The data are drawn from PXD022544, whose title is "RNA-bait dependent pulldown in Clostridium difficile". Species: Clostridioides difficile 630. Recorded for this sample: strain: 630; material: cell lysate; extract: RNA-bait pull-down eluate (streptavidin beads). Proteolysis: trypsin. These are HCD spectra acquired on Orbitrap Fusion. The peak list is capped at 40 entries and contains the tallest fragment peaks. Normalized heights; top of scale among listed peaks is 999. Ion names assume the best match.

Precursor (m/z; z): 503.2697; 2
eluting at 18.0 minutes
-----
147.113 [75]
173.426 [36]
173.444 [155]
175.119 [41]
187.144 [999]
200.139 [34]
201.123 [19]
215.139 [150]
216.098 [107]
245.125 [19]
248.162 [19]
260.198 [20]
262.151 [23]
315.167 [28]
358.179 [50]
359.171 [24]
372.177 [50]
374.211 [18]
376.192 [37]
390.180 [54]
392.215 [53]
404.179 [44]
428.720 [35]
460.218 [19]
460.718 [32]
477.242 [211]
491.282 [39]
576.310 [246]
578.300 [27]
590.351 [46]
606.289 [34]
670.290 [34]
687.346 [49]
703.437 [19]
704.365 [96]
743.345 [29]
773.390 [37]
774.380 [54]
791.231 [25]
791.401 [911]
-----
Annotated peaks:
175.119,y1
262.151,y2
376.192,y3
477.242,y4
576.310,y5
704.365,y6
791.401,y7
215.139,b2
245.125,y2-NH3
358.179,y3-H2O
359.171,y3-NH3
460.218,y4-NH3
687.346,y6-NH3
773.390,y7-H2O
774.380,y7-NH3
187.144,a2
201.123,int. IS
216.098,int. SQ
315.167,int. SQV
Proposed peptide: TISQVTNSR - 99%
PTMs: none
Share of listed intensity explained: 78%
Backbone bonds with an ion: 7 of 8